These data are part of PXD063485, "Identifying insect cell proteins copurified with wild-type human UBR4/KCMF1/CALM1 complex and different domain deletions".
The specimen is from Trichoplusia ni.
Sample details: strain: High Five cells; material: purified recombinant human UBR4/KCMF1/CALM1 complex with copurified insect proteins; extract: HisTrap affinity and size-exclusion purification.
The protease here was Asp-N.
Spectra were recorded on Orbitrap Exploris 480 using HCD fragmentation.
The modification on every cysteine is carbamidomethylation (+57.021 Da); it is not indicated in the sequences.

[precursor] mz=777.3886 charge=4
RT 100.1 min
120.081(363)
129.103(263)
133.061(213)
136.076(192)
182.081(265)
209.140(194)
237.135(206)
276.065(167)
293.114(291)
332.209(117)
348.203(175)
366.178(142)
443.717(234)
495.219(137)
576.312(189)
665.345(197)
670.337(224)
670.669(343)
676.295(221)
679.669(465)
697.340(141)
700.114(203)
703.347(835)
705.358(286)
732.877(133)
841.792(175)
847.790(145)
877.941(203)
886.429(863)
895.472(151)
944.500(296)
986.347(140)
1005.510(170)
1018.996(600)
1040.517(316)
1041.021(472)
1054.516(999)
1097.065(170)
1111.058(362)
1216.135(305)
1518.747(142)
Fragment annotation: 120.081 = F immonium | 136.076 = Y immonium | 182.081 = y1 | 276.065 = b2 | 293.114 = y2-H2O | 348.203 = int. PIH | 366.178 = int. HID | 443.717 = y7++ | 495.219 = int. HIDE | 576.312 = int. PIHID | 676.295 = y5 | 679.669 = b17+++ | 703.347 = b18+++ | 705.358 = int. PIHIDE | 886.429 = y7 | 895.472 = y23+++ | 944.500 = y24+++ | 1005.510 = y17-H2O++ | 1018.996 = b17++ | 1054.516 = b18++ | 1111.058 = b19++ | 1216.135 = b21++
Assignment: DCFTKAISREREFLPGEAIPIHIDEY
Posterior probability: 90%
Other candidates: nothing close
Mods: only the fixed ones | Molecular formula: C139H212N36O43S | Error: +0.7 ppm | Backbone bonds with an ion: 7 of 25 | From protein: Trafficking protein particle complex subunit 8 (LOC113496471, A0A7E5VT83) | Species: Trichoplusia ni | Neutral mass: 3105.525 Da | Stretches of unproven order: D1-C2, T4-E17, P20-I21, H22-E25